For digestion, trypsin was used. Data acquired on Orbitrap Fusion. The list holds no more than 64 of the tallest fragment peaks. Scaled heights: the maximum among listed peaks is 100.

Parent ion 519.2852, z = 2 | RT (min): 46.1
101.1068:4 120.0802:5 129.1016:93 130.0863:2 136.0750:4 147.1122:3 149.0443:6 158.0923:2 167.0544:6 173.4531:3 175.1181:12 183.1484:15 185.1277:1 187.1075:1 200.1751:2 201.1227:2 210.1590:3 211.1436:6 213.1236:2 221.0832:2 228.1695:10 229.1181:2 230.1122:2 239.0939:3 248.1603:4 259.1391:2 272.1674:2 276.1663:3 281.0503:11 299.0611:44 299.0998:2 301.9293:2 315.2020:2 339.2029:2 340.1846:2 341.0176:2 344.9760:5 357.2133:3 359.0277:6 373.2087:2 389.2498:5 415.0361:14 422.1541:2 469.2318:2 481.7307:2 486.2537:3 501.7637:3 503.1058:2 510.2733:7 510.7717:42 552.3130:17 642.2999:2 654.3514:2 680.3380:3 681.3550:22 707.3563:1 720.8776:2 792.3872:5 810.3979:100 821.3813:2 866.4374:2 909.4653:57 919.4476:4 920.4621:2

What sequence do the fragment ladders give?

For the precursor at m/z 519.2852 in charge state 2+, the neutral mass is 1036.556 Da.

The y ladder begins at 19.018 (water plus a proton) and is read from the C-terminus:
y1 175.1181: +156.1003 = R
y2 276.1663: +101.0482 = T
y3 389.2498: +113.0835 = L/I
y4 552.3130: +163.0632 = Y
y5 681.3550: +129.0420 = E
y6 810.3979: +129.0429 = E
y7 909.4653: +99.0674 = V
Difference between MH+ and the last y ion: 128.10 = K

b fragments, read from the N-terminus, starting with one proton (1.007):
b2 228.1695: +227.1622 = maybe K + V; order not shown
b3 357.2133: +129.0438 = E
b4 486.2537: +129.0404 = E

The peptide in the match is KVEEYLTR, at 1036.555 Da by calculation. The steps do not tell L from I, so the letters chosen there are not shown by the ladders.

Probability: 99%
Annotation: 810.3979 y_6; 909.4653 y_7; 510.7717 prec-NH3++; 681.3550 y_5; 552.3130 y_4; 175.1181 y_1; 228.1695 b_2; 510.2733 prec-H2O++; 211.1436 b_2-NH3; 792.3872 y_6-H2O; 389.2498 y_3; 101.1068 a_1; 136.0750 immonium Y; 276.1663 y_2; 357.2133 b_3; 210.1590 b_2-H2O; 486.2537 b_4; 201.1227 internal VE-CO; 469.2318 b_4-NH3; 339.2029 b_3-H2O; 340.1846 b_3-NH3; 229.1181 internal VE; 158.0923 y_1-NH3; 200.1751 a_2; 259.1391 y_2-NH3; 422.1541 internal EEY